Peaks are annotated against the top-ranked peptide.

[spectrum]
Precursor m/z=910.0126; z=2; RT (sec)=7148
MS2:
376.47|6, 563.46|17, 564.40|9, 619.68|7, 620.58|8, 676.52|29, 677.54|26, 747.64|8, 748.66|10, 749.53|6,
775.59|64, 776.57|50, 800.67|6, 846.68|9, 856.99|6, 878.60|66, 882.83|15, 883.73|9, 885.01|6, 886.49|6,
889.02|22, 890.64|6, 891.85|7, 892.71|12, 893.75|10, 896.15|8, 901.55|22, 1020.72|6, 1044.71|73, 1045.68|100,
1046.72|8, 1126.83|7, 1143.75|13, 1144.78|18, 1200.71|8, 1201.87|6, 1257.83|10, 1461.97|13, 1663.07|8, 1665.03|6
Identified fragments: y1 +K(tmt) = 376.47, y3 +WG = 619.68, y4 +E = 748.66, y7 +PQA = 1044.71, y8 +V = 1143.75, b3 +(tmt)-EGF = 563.46, b4 +L = 676.52, b5 +V = 775.59, b9 = 1200.71, y8-NH3 = 1126.83, a5 = 747.64, b9 isotope = 1201.87
Candidate: (tmt)-EGFLVPQAEWGK(tmt) 99%
Modified residues: a TMT 6/10/11-plex tag on the N-terminus and a TMT 6/10/11-plex tag on K12
Elemental formula: C80[13C]8H133N17[15N]2O22
Precursor mass error: +1.4 ppm
Backbone bonds with an ion: 6 of 11
Species: Mus musculus
Neutral mass: 1818.011 Da
Residues whose order the peaks leave open: E1-F3, P6-A8, W10-G11

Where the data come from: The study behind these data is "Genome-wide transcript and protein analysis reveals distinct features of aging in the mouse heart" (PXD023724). The biological material was derived from Mus musculus. Recorded for this sample: strain: Diversity Outbred; material: heart; mixed in run: 10 mice of ages 6, 12 and 18 months, both sexes. Protease: trypsin. How were the spectra acquired? On Orbitrap Fusion, using CID. Fragment tolerance: 0.5 m/z.